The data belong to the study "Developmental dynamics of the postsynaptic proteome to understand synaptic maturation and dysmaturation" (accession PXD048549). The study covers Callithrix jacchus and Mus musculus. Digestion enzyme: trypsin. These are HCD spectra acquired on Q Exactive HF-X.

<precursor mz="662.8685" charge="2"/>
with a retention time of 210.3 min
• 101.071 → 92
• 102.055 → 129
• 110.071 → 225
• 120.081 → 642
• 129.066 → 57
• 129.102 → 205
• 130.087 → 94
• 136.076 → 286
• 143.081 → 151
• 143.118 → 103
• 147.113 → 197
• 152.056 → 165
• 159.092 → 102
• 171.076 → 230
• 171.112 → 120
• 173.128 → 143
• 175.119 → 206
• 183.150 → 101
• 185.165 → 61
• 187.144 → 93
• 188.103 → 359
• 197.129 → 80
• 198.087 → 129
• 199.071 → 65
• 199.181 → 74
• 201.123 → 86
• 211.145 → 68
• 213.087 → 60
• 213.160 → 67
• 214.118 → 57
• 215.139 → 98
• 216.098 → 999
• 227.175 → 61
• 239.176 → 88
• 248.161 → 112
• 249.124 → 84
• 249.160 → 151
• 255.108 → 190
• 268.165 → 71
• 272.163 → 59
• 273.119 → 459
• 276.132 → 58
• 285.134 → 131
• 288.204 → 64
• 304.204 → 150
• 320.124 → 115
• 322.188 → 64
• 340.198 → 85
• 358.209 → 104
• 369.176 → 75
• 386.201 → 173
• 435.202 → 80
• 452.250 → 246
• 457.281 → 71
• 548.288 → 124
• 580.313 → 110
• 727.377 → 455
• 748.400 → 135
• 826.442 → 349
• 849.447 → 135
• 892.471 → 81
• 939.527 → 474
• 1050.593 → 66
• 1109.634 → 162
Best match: NTGILVFQGFTK [0.99]
Molecular formula: C62H97N15O17 | Error: +2.8 ppm | Share of listed intensity explained: 61% | Cleavages seen: 9 of 11 | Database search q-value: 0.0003 | Order taken from the database: N1-T2, G9-F10
Labelled peaks: {"101.07": "imm(Q)", "120.08": "imm(F)", "129.10": "y1-H2O", "130.09": "y1-NH3", "143.12": "int. GI-CO", "147.11": "y1", "171.11": "int. GI", "185.17": "int. LV-CO", "188.10": "a2", "198.09": "b2-H2O", "199.07": "b2-NH3", "199.18": "int. IL-CO", "213.16": "int. LV", "216.10": "b2", "227.18": "int. IL", "248.16": "y2", "249.12": "int. FT", "255.11": "b3-H2O", "273.12": "b3", "276.13": "int. FQ", "358.21": "a4", "369.18": "b4-NH3", "386.20": "b4", "452.25": "y4", "580.31": "y5", "727.38": "y6", "826.44": "y7", "939.53": "y8", "1109.63": "y10"}